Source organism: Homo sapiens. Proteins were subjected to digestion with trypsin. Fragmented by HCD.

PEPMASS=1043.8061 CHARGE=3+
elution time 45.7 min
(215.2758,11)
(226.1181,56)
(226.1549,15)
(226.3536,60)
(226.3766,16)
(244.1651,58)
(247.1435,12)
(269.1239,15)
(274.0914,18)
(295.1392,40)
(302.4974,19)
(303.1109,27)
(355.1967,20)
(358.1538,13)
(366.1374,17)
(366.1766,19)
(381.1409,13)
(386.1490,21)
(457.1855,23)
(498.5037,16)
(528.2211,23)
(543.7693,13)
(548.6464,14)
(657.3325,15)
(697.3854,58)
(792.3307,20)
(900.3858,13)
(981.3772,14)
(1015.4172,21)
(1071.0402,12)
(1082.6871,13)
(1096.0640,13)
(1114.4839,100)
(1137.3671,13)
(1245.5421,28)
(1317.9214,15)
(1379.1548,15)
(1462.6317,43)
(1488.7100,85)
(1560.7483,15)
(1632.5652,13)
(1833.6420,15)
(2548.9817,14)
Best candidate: (+57.02)-KLYDYC(+57.02)DVPQC(+57.02)AAPSFDC(+57.02)GKPQVEPK (speculative); alternatively K(+57.02)LYDYC(+57.02)DVPQC(+57.02)AAPSFDC(+57.02)GKPQVEPK (speculative)
Too few site-determining ions to place the modification firmly.
What each peak is (best match): 244.1651 is y2 +PK; 697.3854 is y6; 1488.7100 is y13; 900.3858 is b6; 1015.4172 is b7 +D; 1114.4839 is b8 +V; 226.1549 is y2-18; 355.1967 is y3-18; 303.1109 is int C(+57.02)AA; 386.1490 is int PQC(+57.02); 457.1855 is int PQC(+57.02)A; 528.2211 is int PQC(+57.02)AA